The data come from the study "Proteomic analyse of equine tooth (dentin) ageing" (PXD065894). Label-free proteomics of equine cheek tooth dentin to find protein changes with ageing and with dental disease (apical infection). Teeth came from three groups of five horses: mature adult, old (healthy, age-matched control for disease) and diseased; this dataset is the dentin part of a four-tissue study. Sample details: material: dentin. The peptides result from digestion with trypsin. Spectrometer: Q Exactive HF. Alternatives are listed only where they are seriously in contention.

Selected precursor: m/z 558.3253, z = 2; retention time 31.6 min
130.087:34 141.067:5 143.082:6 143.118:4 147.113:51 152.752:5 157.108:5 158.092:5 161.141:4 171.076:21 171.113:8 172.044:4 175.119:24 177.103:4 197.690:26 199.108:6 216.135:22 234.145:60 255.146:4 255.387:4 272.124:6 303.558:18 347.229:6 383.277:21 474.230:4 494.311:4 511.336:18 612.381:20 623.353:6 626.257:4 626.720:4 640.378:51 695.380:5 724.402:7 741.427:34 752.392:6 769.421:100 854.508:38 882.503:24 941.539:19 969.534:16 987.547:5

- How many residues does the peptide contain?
  Its length is 9 residues.

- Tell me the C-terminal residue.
  Lysine [K].

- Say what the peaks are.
  130.087	y1-17
147.113	y1
216.135	y2-18
234.145	y2
347.229	y3
383.277	b3
494.311	b4-17
511.336	b4
612.381	a5
623.353	b5-17
640.378	b5
741.427	a6
752.392	b6-17
769.421	b6
854.508	a7
882.503	b7
941.539	y8-18
969.534	b8

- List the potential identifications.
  {"RLIQEELSK": "firm"}

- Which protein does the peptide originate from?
  Collagen type XXII alpha 1 chain (COL22A1, A0A9L0TPS7), residues 1469 to 1477.

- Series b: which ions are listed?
  b3, b4, b5, b6, b7 and b8.

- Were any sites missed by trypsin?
  Uncut after R1; total 1.